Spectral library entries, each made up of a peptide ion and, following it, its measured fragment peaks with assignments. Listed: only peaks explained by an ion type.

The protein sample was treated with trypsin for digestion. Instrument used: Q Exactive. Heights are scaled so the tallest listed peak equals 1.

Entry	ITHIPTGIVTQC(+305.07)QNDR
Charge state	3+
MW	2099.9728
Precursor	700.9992
[101.071, 0.08] imm(Q)
[110.071, 0.60] imm(H)
[171.112, 0.14] GI internal
[175.118, 0.70] y1
[187.143, 0.12] a2
[199.107, 0.12] PT internal
[223.155, 0.40] HI-CO internal
[230.113, 0.09] TQ internal
[239.113, 0.09] TH internal
[251.150, 0.20] HI internal
[334.186, 0.16] b3-H2O
[352.197, 1.00] b3
[369.213, 0.22] IPTG internal
[404.188, 0.18] y3
[437.285, 0.23] a4
[465.280, 0.66] b4
[468.280, 0.18] PTGIV internal
[532.244, 0.23] y4
[720.402, 0.20] b7
[818.855, 0.10] y12++
[833.485, 0.39] b8
[932.553, 0.14] b9
[940.324, 0.31] y5
[1068.376, 0.17] y6
[1169.425, 0.40] y7
[1268.500, 0.14] y8
$$$$
Reliability: 0.90

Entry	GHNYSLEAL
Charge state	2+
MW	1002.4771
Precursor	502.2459
[102.055, 0.33] imm(E)
[110.072, 0.32] imm(H)
[132.102, 1.00] y1
[136.075, 0.11] imm(Y)
[195.087, 0.23] b2
[203.139, 0.54] y2
[472.194, 0.11] b4
[541.213, 0.10] b5-H2O
[559.224, 0.19] b5
[654.300, 0.09] b6-H2O
[672.310, 0.10] b6
[801.351, 0.13] b7
[872.384, 0.06] b8
$$$$
Reliability: 0.99